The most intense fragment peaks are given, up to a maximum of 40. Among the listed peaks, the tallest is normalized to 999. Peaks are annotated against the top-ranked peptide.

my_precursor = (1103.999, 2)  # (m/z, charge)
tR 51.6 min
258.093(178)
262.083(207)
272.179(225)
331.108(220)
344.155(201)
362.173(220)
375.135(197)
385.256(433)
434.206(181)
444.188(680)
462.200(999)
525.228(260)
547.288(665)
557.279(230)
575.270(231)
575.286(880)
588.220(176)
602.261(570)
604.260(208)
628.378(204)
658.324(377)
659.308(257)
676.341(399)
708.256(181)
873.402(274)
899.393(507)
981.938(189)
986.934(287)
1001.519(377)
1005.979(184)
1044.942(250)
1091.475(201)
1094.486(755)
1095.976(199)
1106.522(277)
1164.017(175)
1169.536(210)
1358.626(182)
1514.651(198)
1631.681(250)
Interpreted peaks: 462.200 -> b4; 575.286 -> b5; 444.188 -> b4-H2O; 547.288 -> a5; 385.256 -> y3; 676.341 -> b6; 658.324 -> b6-H2O; 873.402 -> y16^2; 557.279 -> b5-H2O; 331.108 -> b3-H2O; 262.083 -> b2; 628.378 -> y6; 1514.651 -> y14-NH3; 434.206 -> a4
Possible sequences:
1. C(cam)TSIITGDES(fo)DENEGSVIPR	0.35
Precursor neutral mass: 2205.983 Da

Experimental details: Organism(s): Adineta vaga. Experimental condition: material: whole animal soluble protein extract. Digestion was done with trypsin. The spectra were recorded on timsTOF Pro.